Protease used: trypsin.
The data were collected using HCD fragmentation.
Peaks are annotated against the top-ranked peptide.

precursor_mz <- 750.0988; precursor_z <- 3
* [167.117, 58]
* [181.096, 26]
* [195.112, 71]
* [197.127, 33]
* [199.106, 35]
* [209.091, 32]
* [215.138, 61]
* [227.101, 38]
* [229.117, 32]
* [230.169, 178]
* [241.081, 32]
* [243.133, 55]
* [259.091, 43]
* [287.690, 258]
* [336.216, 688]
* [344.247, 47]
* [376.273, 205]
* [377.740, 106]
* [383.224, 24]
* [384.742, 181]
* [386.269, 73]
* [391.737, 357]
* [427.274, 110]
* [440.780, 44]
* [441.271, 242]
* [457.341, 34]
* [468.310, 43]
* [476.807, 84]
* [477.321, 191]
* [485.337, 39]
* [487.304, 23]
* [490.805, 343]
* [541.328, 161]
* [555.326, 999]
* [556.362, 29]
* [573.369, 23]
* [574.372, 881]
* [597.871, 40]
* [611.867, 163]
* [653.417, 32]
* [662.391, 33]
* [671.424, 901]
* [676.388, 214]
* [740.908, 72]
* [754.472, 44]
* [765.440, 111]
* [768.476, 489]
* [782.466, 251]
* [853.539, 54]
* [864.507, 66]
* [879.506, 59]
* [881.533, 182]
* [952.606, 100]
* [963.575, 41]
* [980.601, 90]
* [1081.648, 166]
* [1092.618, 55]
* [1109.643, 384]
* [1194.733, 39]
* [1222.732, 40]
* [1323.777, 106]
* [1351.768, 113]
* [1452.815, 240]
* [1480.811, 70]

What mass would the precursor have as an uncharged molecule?
Taking the proton mass 1.00728 off the m/z and then multiplying by 3 gives 2247.275 Da.

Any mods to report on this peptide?
Yes, it has a TMT 6/10/11-plex tag on the N-terminus and a TMT 6/10/11-plex tag on K16.

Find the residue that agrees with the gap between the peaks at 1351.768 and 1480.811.
A difference of 129.043 is observed; it matches glutamate (E), residue mass 129.043.

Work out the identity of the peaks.
- 376.273: y1
- 477.321: y2
- 574.372: y3
- 287.690: y3(2+)
- 671.424: y4
- 336.216: y4(2+)
- 768.476: y5
- 384.742: y5(2+)
- 386.269: b1
- 485.337: b2
- 782.466: b5
- 391.737: b5(2+)
- 881.533: b6
- 441.271: b6(2+)
- 980.601: b7
- 490.805: b7(2+)
- 1109.643: b8
- 555.326: b8(2+)
- 1222.732: b9
- 611.867: b9(2+)
- 1351.768: b10
- 676.388: b10(2+)
- 1480.811: b11
- 740.908: b11(2+)
- 556.362: y3-H2O
- 653.417: y4-H2O
- 879.506: y6-H2O
- 468.310: b2-NH3
- 765.440: b5-NH3
- 383.224: b5-NH3(2+)
- 864.507: b6-NH3
- 963.575: b7-NH3
- 1092.618: b8-NH3
- 457.341: a2
- 754.472: a5
- 853.539: a6
- 952.606: a7
- 1081.648: a8
- 1194.733: a9
- 1323.777: a10
- 1452.815: a11
- 167.117: int(PP-CO)
- 181.096: int(PT-H2O)
- 195.112: int(PP)
- 197.127: int(VP)
- 199.106: int(PT)
- 209.091: int(EP-H2O)
- 215.138: int(EI-CO)
- 227.101: int(EP)
- 229.117: int(EV)
- 241.081: int(EE-H2O)
- 243.133: int(EI)
- 259.091: int(EE)
- 230.169: intact tag

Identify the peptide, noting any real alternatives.
[+229.1629]-RVPAEVVEIEEPPPTK[+229.1629]
Reliability: near certain, 99%

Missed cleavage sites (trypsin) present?
1 in total, after R1.